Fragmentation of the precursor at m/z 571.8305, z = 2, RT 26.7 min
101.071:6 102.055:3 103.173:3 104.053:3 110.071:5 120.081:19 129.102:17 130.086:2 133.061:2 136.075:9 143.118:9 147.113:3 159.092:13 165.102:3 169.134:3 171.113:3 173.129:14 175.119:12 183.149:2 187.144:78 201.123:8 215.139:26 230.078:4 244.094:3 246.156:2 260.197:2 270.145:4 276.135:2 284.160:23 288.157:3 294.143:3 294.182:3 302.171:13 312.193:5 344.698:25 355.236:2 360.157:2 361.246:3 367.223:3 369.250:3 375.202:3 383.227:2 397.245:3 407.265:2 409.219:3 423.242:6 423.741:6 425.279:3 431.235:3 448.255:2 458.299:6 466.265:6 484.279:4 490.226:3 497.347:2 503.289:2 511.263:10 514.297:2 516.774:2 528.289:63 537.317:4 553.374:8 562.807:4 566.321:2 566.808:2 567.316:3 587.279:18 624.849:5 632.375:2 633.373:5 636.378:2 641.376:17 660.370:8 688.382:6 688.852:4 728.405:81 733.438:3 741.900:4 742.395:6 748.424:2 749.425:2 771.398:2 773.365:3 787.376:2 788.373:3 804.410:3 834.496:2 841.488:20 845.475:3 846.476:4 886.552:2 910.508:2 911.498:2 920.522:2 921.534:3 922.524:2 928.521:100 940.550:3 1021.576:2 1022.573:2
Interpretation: TLSISLPQQR (prob. 99%)
Chemical formula: C49H87N15O16 | Calculated mass: 1141.6455 Da | Precursor error: +0.8 ppm | Explained intensity: 59% | Bond coverage: 7 of 9 | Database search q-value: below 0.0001 | Neutral mass: 1141.646 Da
Annotation:
101.071 Imm-Q
173.129 internal-LS-CO
175.119 y1+
187.144 a2+
201.123 internal-LS
215.139 b2+
270.145 internal-SIS-H2O
284.160 b3-H2O+
288.157 internal-SIS
302.171 b3+
397.245 b4-H2O+
431.235 y3+
484.279 b5-H2O+
511.263 y4-NH3+
528.289 y4+
641.376 y5+
728.405 y6+
841.488 y7+
910.508 y8-H2O+
911.498 y8-NH3+
928.521 y8+
Likely also present: KIVGVVETNWPDEAR (3+, m/z 571.64): y2+ 246.156, y3+ 375.202, y4+ 490.226, b5+ 497.347, y5+ 587.279, b9+ 940.550

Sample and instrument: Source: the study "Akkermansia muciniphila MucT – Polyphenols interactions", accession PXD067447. Species: Akkermansia muciniphila ATCC BAA-835. The sample: strain: MucT (ATCC BAA-835); material: cells; medium: basal medium; treatment: vehicle control; time: 21 h. Proteins were cut into peptides with trypsin. Instrument: Orbitrap Exploris 480, HCD.